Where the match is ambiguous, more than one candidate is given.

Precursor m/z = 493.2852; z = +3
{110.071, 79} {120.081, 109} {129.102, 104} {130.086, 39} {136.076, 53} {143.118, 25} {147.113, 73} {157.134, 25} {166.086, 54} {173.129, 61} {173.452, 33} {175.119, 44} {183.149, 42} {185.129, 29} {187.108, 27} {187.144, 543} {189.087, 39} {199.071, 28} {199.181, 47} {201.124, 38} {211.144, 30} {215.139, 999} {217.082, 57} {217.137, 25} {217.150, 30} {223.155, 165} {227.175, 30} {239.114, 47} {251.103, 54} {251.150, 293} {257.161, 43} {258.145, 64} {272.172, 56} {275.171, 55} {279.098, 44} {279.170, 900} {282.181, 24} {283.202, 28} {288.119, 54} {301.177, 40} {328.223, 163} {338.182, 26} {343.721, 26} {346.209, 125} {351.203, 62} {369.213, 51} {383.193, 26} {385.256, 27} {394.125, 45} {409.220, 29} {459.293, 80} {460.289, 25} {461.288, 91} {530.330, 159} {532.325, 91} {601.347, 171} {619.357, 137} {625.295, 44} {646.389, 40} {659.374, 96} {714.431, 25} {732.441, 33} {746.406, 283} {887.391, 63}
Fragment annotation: y1 +K 147.113, y2 +Q 275.171, y3 +A 346.209, y4 +L 459.293, y5 +A 530.330, y6 +E 659.374, y7 +S 746.406, b2 +HI 251.150, b4 +PI 461.288, b5 +A 532.325, b6 +S 619.357, b7 +L 732.441, y1-H2O 129.102, y1-NH3 130.086, y2-H2O 257.161, y2-NH3 258.145, b6-H2O 601.347, b6-H2O(2+) 301.177, b7-H2O 714.431, a2 223.155, PIA internal 282.181, SEA internal 288.119, PIAS internal 369.213, imm(H) 110.071
Candidate sequences:
1. HIPIASLSEALAQK [0.99]
Calculated mass: 1476.8300 Da
Error: +2.5 ppm
Intensity explained: 37%
Order taken from the database: H1-I2, P3-I4

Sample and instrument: Organisms in this study: Sulfurospirillum multivorans and Sulfurospirillum cavolei NBRC 109482. Sample conditions: material: cells; extract: crude extract, short SDS gel cleanup. Digested with trypsin. Mass spectrometer: Orbitrap Fusion. Fragmentation method: HCD.